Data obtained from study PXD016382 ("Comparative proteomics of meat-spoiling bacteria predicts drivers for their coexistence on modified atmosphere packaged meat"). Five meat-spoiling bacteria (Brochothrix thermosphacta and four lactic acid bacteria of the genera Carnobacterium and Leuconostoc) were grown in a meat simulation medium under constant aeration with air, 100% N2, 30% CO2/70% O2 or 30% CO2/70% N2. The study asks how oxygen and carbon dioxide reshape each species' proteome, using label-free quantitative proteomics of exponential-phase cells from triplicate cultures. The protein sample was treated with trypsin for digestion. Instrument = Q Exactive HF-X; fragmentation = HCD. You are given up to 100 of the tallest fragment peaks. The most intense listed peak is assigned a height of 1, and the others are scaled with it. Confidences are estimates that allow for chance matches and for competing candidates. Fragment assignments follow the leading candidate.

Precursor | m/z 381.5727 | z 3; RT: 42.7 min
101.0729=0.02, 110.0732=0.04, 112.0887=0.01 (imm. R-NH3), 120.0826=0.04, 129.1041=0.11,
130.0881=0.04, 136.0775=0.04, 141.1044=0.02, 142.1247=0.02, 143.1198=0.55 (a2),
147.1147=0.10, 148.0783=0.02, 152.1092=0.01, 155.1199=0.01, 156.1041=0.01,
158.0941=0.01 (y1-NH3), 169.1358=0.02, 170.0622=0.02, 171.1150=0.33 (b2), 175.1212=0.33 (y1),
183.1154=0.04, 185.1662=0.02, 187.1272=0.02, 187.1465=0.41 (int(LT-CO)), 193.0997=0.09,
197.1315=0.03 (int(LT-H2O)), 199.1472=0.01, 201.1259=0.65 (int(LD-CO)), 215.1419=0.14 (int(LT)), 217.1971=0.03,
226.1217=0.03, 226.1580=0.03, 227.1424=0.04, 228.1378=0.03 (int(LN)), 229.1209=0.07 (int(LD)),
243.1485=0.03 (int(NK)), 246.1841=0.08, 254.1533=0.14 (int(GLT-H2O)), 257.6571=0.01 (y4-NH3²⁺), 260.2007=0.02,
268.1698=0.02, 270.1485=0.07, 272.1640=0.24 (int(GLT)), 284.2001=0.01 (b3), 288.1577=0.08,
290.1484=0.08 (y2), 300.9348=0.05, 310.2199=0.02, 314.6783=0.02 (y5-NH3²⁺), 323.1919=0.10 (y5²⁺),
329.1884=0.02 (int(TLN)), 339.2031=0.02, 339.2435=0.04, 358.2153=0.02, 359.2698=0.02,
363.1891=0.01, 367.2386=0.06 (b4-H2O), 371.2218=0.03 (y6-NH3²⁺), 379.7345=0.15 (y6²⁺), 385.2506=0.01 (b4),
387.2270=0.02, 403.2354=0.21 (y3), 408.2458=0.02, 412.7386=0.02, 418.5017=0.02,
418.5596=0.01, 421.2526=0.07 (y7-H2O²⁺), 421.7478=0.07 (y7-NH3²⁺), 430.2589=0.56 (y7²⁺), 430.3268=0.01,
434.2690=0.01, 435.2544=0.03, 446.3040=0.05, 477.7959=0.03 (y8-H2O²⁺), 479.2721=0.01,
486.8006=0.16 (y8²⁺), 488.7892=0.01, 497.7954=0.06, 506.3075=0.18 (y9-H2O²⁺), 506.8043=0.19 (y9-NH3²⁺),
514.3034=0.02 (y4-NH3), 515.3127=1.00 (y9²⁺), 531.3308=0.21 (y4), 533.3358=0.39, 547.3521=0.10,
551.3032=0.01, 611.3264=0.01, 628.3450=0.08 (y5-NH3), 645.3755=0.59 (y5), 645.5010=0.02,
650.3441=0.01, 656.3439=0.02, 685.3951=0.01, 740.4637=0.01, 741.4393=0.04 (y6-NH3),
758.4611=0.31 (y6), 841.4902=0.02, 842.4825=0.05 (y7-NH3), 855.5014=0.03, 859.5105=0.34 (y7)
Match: IGLTLNKLDR (99%)
PTMs: none | Elemental formula: C50H91N15O15 | Share of listed intensity explained: 77% | Bond coverage: 9 of 9 | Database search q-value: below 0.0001 | Observed mass: 1141.696 Da